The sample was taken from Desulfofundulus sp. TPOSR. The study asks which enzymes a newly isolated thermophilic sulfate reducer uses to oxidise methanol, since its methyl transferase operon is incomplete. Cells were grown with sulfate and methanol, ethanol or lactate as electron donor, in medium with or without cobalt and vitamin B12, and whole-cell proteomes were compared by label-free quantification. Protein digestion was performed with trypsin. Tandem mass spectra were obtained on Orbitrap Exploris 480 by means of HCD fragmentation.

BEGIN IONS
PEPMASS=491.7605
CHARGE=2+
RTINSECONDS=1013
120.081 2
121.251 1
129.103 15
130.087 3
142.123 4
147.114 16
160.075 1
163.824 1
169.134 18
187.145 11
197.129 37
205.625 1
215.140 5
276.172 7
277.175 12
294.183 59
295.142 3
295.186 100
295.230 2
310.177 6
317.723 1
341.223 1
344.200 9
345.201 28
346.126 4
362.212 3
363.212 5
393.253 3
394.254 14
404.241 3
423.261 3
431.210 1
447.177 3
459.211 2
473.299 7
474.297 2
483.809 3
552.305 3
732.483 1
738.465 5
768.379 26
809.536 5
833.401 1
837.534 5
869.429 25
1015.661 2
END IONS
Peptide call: ITSEE(+14.02)VYK - toss-up
Neutral mass: 981.506 Da
Fragment matches: y1-18 (129.103); y1-17 (130.087); y1 (147.114); a2 (187.145); b2-18 (197.129); b2 (215.140); y2 (310.177); b4 (431.210); internal-SEE(+14.02)V (459.211); y4 (552.305); y6 (768.379); y7 (869.429)